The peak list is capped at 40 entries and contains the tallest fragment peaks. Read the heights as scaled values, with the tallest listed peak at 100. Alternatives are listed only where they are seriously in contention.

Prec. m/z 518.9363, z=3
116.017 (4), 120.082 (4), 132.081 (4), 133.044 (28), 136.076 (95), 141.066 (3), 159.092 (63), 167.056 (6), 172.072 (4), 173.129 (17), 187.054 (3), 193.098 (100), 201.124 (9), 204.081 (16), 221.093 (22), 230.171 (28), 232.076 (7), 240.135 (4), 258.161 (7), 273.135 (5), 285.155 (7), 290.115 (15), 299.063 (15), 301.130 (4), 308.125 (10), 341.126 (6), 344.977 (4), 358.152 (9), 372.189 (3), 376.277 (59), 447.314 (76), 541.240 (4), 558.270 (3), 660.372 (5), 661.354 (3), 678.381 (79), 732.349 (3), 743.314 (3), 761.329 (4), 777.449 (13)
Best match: GYSLGNWVC[+57.0215]AAK[+229.1629] (0.99)
Monoisotopic mass: 1553.7863 Da | Species: Gallus gallus | Precursor neutral mass: 1553.787 Da
Matched peaks:
116.017 4 none
120.082 4 none
132.081 4 none
133.044 28 imm C(cam)
136.076 95 imm Y
141.066 3 none
159.092 63 imm W
167.056 6 none
172.072 4 int. GN
173.129 17 int. SL-CO
187.054 3 none
193.098 100 a2
201.124 9 int. SL
204.081 16 int. C[+57.0215]A-CO
221.093 22 b2
230.171 28 cleaved tag
232.076 7 int. C[+57.0215]A
240.135 4 none
258.161 7 none
273.135 5 int. NW-CO
285.155 7 int. LGN
290.115 15 b3-H2O
299.063 15 none
301.130 4 int. NW
308.125 10 b3
341.126 6 none
344.977 4 none
358.152 9 int. GNW
372.189 3 int. SLGN
376.277 59 y1
447.314 76 y2
541.240 4 none
558.270 3 none
660.372 5 y4-H2O
661.354 3 y4-NH3
678.381 79 y4
732.349 3 none
743.314 3 none
761.329 4 b7-NH3
777.449 13 y5

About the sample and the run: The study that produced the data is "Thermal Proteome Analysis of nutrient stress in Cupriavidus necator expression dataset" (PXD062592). The sample analysed here came from Cupriavidus necator H16. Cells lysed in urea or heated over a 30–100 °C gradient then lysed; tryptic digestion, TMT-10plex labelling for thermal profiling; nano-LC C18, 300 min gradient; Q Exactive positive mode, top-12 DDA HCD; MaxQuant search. Conditions of this sample: strain: H16; material: cells. Protein digestion was performed with trypsin. Instrument | Q Exactive. The software merged each recognised isotope cluster into one peak at charge 1.